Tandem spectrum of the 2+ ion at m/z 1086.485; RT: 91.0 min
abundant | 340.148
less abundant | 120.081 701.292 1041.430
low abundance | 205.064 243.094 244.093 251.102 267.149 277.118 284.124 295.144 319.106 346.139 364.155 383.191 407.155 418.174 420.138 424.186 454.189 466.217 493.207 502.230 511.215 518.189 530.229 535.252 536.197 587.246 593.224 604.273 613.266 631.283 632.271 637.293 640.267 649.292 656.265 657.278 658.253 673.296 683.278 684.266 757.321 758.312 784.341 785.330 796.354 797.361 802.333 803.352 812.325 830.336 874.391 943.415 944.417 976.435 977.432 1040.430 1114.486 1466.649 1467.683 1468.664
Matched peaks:
- y7, 874.391
- y12, 1466.649
- b6, 593.224
- a2, 251.102
- imm. F, 120.081
Match: DYADGAISMNFLDSYFSQK
Confidence: weak
Precursor neutral mass: 2170.955 Da

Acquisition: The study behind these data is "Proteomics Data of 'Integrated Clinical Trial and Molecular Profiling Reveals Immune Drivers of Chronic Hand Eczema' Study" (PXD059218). The sample material stems from Homo sapiens. Protein cleavage by trypsin. How were the spectra acquired? On Orbitrap Exploris 480, using HCD.